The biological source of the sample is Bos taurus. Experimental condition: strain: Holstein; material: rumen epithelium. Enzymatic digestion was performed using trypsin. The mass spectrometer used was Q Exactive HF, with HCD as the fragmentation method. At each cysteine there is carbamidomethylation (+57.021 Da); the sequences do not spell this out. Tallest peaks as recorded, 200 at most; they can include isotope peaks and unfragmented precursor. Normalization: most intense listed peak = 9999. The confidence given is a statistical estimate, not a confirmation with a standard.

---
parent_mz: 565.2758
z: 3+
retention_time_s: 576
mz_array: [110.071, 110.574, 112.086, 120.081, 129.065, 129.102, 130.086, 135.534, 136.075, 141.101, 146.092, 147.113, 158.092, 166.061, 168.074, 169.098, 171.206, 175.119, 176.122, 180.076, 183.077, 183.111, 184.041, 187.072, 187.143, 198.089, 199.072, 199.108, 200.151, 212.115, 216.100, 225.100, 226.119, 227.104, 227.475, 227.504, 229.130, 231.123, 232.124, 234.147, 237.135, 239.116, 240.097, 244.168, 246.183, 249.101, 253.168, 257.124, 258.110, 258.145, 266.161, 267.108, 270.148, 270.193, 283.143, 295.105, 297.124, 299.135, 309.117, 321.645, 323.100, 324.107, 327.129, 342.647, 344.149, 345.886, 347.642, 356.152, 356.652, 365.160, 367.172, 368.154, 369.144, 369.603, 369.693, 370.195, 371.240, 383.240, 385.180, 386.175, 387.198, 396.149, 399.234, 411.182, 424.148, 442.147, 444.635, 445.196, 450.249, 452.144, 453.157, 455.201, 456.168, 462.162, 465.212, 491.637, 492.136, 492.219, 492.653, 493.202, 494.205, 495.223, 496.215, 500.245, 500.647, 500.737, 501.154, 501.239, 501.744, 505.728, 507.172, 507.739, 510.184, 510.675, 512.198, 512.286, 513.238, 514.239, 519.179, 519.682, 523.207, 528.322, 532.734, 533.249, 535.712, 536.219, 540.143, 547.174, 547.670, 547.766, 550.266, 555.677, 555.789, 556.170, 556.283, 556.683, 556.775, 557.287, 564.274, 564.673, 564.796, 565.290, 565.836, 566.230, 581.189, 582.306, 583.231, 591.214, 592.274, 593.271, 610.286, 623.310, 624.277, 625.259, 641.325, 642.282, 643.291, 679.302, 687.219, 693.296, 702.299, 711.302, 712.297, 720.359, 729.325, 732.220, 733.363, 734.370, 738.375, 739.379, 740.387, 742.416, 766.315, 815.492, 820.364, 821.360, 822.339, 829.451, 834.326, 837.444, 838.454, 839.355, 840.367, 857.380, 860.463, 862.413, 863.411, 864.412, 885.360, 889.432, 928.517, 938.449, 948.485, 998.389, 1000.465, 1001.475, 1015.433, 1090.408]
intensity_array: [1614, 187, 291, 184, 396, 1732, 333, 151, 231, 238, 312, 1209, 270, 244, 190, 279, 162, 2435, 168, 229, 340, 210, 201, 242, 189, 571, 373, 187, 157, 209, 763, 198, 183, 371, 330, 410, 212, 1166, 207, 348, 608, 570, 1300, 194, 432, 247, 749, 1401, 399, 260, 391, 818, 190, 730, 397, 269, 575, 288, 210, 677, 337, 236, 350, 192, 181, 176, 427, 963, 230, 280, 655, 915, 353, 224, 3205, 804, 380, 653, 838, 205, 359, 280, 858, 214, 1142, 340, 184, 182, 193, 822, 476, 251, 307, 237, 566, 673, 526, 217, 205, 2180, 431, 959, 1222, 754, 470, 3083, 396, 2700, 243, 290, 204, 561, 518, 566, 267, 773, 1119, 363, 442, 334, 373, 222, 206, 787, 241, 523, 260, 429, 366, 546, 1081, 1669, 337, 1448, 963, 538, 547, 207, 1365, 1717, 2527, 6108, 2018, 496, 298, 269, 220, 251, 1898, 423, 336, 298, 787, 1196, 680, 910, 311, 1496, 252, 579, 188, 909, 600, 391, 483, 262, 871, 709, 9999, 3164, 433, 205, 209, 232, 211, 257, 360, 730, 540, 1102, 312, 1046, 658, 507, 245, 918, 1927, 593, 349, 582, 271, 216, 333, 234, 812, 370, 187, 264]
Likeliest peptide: QQQQESQVPEEHVK
Conf.: confident, 99%
Modifications: none
Precursor mass error: -0.7 ppm
Bonds covered: 12 of 13
Organism: Bos taurus
Measured neutral mass: 1692.806 Da
Order not shown by the fragments: none
Fragment assignments: 147.11 -> y1 | 246.18 -> y2 | 383.24 -> y3 | 512.29 -> y4 | 641.33 -> y5 | 738.38 -> y6 | 369.69 -> y6++ | 837.44 -> y7 | 257.12 -> b2 | 385.18 -> b3 | 513.24 -> b4 | 642.28 -> b5 | 729.33 -> b6 | 857.38 -> b7 | 129.10 -> y1-H2O | 130.09 -> y1-NH3 | 623.31 -> y5-H2O | 720.36 -> y6-H2O | 948.49 -> y8-NH3 | 239.12 -> b2-H2O | 240.10 -> b2-NH3 | 367.17 -> b3-H2O | 368.15 -> b3-NH3 | 495.22 -> b4-H2O | 496.22 -> b4-NH3 | 624.28 -> b5-H2O | 625.26 -> b5-NH3 | 711.30 -> b6-H2O | 839.36 -> b7-H2O | 938.45 -> b8-H2O | 229.13 -> a2 | 198.09 -> int. SQ-H2O | 199.11 -> int. PE-CO | 216.10 -> int. SQ | 227.10 -> int. PE | 237.14 -> int. HV | 258.11 -> int. QE | 267.11 -> int. EH | 396.15 -> int. EEH | 493.20 -> int. PEEH | 592.27 -> int. PEEHV | 110.07 -> Imm-H | 370.20 -> y6++ isotope | 494.21 -> int. PEEH isotope | 514.24 -> b4 isotope | 643.29 -> b5 isotope | 739.38 -> y6 isotope | 740.39 -> y6 2nd isotope | 838.45 -> y7 isotope